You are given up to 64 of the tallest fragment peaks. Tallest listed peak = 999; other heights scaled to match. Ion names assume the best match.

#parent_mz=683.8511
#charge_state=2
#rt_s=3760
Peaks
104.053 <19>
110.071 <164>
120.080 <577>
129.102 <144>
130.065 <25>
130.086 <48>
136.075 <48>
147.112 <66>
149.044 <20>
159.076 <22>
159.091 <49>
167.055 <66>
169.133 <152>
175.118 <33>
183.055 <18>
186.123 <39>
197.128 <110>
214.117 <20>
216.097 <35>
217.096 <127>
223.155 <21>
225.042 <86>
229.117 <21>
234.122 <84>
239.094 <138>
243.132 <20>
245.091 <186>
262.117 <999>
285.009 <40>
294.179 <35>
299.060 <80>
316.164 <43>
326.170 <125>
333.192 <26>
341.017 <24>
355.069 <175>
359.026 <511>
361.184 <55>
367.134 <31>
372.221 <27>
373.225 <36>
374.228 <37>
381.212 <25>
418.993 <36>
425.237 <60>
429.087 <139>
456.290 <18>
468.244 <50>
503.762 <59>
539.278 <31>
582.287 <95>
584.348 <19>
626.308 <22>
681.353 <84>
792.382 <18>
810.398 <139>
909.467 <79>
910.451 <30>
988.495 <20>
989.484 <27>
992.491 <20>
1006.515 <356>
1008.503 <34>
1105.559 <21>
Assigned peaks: y1 +K 147.11, y2 +F 294.18, y3 +S 381.21, y4 +S 468.24, y5 +N 582.29, y6 +V 681.35, y7 +E 810.40, y8 +V 909.47, y9 +P 1006.52, y9^2 503.76, b2 +FN 262.12, b3 +V 361.18, y1-H2O 129.10, y1-NH3 130.09, y7-H2O 792.38, y9-H2O 988.50, y9-NH3 989.48, b2-NH3 245.09, a2 234.12, a3 333.19, int. VP-CO 169.13, int. NV-CO 186.12, int. VP 197.13, int. NV 214.12, int. VE 229.12, int. PVE 326.17, int. VPVE 425.24, int. PVEVN 539.28, int. PVEVNS 626.31, immonium F 120.08
Interpretation: FNVPVEVNSSFK
Match confidence: 99%
Alternative assignments: none
Error: -3.8 ppm; Matched intensity: 63%; Protein: Aspartokinase (lysC, A0A0K2GIY5); Species: Nitrospira moscoviensis; Measured neutral mass: 1365.688 Da; Order not fixed by the main ion series: F1-N2

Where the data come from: Sampled organism(s): Nitrospira moscoviensis. Sample conditions: run type: fraction series; strain: M-1; genome: NZ_CP011801.1; material: cells; medium: NOB mineral salts medium with nitrite; setting: membrane bioreactor, steady state; extract: soluble protein fraction, high pH reversed-phase fractionated; fraction: high pH fraction 6. The protease used was trypsin. MS instrument: Q Exactive.